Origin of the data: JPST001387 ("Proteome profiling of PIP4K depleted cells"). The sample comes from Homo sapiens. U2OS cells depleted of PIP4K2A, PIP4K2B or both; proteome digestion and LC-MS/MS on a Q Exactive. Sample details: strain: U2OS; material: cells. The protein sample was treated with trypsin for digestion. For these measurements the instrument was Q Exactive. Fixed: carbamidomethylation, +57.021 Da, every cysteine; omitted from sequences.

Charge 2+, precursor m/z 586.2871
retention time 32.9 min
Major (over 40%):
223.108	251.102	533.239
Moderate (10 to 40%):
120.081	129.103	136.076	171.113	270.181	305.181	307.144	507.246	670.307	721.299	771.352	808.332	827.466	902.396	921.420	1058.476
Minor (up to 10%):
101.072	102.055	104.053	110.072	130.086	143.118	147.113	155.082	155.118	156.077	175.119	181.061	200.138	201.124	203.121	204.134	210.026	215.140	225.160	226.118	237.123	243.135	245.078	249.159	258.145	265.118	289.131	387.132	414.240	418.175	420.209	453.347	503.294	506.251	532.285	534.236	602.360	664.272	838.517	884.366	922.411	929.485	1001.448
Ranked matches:
1. LGVMTYSDTGK | 99%
Formula: C50H82N12O18S
Error: +0.5 ppm
Explained intensity: 36%
Bond coverage: 10 of 10
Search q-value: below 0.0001
Taxon: Homo sapiens
Neutral mass: 1170.560 Da
Fragment ions: 104.053 [immonium M] | 129.103 [y1-18] | 130.086 [y1-17] | 136.076 [immonium Y] | 143.118 [a2] | 147.113 [y1] | 171.113 [b2] | 204.134 [y2] | 270.181 [b3] | 305.181 [y3] | 420.209 [y4] | 507.246 [y5] | 670.307 [y6] | 771.352 [y7] | 902.396 [y8] | 1001.448 [y9] | 1058.476 [y10]
Apparently also in the isolation window: SYLSGMPECK, charge 2, m/z 586.26; its peaks: 251.102 [b2] | 307.144 [y2] | 533.239 [y4] | 721.299 [y6] | 808.332 [y7] | 921.420 [y8]